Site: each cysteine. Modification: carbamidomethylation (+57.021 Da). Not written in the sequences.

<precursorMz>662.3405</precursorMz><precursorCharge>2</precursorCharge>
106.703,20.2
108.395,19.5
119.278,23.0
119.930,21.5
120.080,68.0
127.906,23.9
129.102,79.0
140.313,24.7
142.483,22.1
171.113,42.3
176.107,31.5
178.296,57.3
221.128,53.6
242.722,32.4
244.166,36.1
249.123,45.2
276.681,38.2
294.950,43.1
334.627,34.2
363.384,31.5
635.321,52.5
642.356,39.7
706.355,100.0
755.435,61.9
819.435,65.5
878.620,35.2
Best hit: FTANALALAM(ox)ER (prob. 0.90)
Modified residues: oxidation on M10
Theoretical neutral mass: 1322.6653 Da
Error: +0.9 ppm
Intensity explained: 39%
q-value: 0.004
Order not fixed by the main ion series: F1-T2, A3-A5, L8-R12
Annotation: y6 at 706.355, Imm-F at 120.080, y7 at 819.435, a2 at 221.128, y5 at 635.321, b2 at 249.123, y6-CH4SO at 642.356

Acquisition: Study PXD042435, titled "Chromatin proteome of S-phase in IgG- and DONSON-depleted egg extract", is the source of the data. Source organism: Xenopus laevis. Conditions of this sample: material: egg extract replicating chromatin; fraction: band 10. Peptides were generated by digestion with trypsin. MS instrument: Orbitrap Fusion Lumos.